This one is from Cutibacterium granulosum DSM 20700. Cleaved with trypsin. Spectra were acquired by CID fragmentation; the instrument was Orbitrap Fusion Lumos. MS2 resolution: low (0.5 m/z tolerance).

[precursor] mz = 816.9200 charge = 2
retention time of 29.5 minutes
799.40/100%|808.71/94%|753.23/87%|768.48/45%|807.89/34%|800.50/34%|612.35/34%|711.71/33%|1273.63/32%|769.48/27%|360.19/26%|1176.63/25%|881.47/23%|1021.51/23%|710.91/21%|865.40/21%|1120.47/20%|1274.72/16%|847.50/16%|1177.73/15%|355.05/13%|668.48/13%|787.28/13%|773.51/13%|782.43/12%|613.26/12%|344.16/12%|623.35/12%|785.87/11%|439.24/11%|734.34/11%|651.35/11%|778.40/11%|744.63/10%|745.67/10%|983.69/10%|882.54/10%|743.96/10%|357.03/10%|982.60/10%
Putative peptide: PDMIGHTIGVHDGRK [very high, 99%]
Molecular formula: C69H113N23O21S | Share of listed intensity explained: 48% | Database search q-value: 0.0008 | From protein: Small ribosomal subunit protein uS19 (rpsS, U1GDL4) | Residues: 42-56 | Observed mass: 1631.825 Da | Specificity: one end was not made by the enzyme | Stretches of unproven order: P1-D2, G5-H6, G9-V10, H11-D12, G13-R14
Marked peaks:
360.19,y3
612.35,y5
768.48,y7
881.47,y8
982.60,y9
1176.63,y11
710.91,y13++
344.16,b3
651.35,b6
865.40,b8
1021.51,b10
1273.63,b12
743.96,b14++
439.24,b4-H2O
734.34,b7-H2O
847.50,b8-H2O
623.35,a6
807.89,precursor-H2O++
613.26,y5 iso1
769.48,y7 iso1
882.54,y8 iso1
1177.73,y11 iso1
1274.72,b12 iso1